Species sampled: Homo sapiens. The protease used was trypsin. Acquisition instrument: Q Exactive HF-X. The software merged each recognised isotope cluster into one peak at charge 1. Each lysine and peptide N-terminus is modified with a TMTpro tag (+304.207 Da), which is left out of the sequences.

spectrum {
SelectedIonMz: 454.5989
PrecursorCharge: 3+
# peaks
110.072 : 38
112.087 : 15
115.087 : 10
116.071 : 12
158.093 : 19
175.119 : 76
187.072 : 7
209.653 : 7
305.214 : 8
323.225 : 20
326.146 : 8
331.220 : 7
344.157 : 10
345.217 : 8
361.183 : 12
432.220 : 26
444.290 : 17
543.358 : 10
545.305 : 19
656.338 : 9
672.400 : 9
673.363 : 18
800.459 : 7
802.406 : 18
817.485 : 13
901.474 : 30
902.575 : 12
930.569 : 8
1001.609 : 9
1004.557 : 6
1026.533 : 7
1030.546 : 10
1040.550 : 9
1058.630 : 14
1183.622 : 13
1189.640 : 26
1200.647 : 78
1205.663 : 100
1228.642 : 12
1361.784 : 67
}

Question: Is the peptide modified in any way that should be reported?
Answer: No reportable modification.

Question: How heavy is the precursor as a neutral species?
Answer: 1360.775 Da, the result of (m/z minus 1.00728) times 3.

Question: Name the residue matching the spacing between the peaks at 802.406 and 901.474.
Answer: Gap 99.068: valine (V), residue mass 99.068.

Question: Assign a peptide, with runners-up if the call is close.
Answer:
1. RVEQLAGER (prob. 99%)

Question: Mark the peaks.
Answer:
175.119	y1+
361.183	y3+
432.220	y4+
545.305	y5+
673.363	y6+
802.406	y7+
901.474	y8+
345.217	b3++
817.485	b4+
930.569	b5+
1001.609	b6+
1058.630	b7+
158.093	y1-NH3+
344.157	y3-NH3+
656.338	y6-NH3+
543.358	b2-NH3+
672.400	b3-NH3+
800.459	b4-NH3+
902.575	a5+
1361.784	p+
112.087	Imm-R-NH3
305.214	cleaved tag

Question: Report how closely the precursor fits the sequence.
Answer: That is an error of +0.1 ppm, since the calculated m/z is 454.5989.

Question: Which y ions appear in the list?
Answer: y1, y3, y4, y5, y6, y7 and y8.

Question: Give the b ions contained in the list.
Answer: b3, b4, b5, b6 and b7.